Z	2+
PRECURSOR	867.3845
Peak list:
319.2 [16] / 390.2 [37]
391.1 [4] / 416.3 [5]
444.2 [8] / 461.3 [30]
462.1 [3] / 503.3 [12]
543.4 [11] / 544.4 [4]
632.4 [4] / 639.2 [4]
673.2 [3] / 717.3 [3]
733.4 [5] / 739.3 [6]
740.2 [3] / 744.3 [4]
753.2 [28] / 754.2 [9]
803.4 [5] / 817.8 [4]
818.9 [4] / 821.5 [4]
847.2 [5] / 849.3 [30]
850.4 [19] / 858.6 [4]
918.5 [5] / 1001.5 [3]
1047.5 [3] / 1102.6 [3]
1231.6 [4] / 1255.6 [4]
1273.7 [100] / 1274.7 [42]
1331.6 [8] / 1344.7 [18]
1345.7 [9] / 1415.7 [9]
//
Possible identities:
  [+57.0215]-FNAAPEENATEGPSDK: fair
Neutral mass: 1732.754 Da
Peak assignments: b(2) at 319.2 | b(3) at 390.2 | b(3) isotope at 391.1 | b(4)-NH3 at 444.2 | b(4) at 461.3 | b(4) isotope at 462.1 | y(5) at 503.3 | y(6) at 632.4 | y(7) at 733.4 | parent-H2O^2 at 858.6 | y(9) at 918.5 | b(9) at 1001.5 | y(10) at 1047.5 | b(10) at 1102.6 | b(11) at 1231.6 | y(12)-H2O at 1255.6 | y(12) at 1273.7 | y(12) isotope at 1274.7 | y(13) at 1344.7 | y(13) isotope at 1345.7 | y(14) at 1415.7

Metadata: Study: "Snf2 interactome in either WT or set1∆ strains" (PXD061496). The sample was prepared from Saccharomyces cerevisiae. Sample conditions: material: Snf2-GFP affinity purification; extract: GFP nanobody pull-down, in-gel trypsin digest. Proteins were digested with trypsin. Run on Orbitrap Fusion. Fragment m/z values are accurate only to about 0.5.